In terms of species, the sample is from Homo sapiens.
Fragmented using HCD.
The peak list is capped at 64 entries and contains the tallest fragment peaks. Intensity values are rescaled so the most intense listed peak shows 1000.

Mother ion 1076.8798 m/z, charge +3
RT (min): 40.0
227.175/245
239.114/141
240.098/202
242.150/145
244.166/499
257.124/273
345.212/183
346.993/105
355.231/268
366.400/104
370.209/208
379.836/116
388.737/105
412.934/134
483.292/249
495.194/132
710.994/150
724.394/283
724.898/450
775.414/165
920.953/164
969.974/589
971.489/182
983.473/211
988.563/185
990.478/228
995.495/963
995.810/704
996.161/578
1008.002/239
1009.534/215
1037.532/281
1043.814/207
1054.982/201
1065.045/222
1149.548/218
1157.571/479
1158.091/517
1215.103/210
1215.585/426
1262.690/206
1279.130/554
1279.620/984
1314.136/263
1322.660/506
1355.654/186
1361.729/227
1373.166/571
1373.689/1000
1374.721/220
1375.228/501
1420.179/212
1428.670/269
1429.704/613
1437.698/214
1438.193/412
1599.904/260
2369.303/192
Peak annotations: 244.166 = y(2) +PK; 345.212 = y(3) +T; 988.563 = y(9); 1262.690 = y(11) +HH; 1361.729 = y(12) +V; 1008.002 = y(17)++; 1157.571 = y(19)++ +WL; 1215.103 = y(20)++ +D; 1279.130 = y(22)++ +GA; 1322.660 = y(23)++ +S; 1373.166 = y(24)++ +T; 227.175 = b(2) +LL; 355.231 = b(3) +Q; 483.292 = b(4) +Q; 983.473 = b(17)++; 1314.136 = y(23)-NH3++; 1428.670 = y(25)-NH3++; 370.209 = LQQ internal
Best hit: LLQQTSGADWLNDTHWVHHTITNLTTPK isolated at M+1
Probability correct: 90%
PTMs: none; Monoisotopic mass: 3226.6160 Da; Share of listed intensity explained: 30%; Precursor neutral mass: 3227.618 Da (M+1 peak); Stretches of unproven order: G7-A8, W10-L11, N12-W16, T20-T25, P27-K28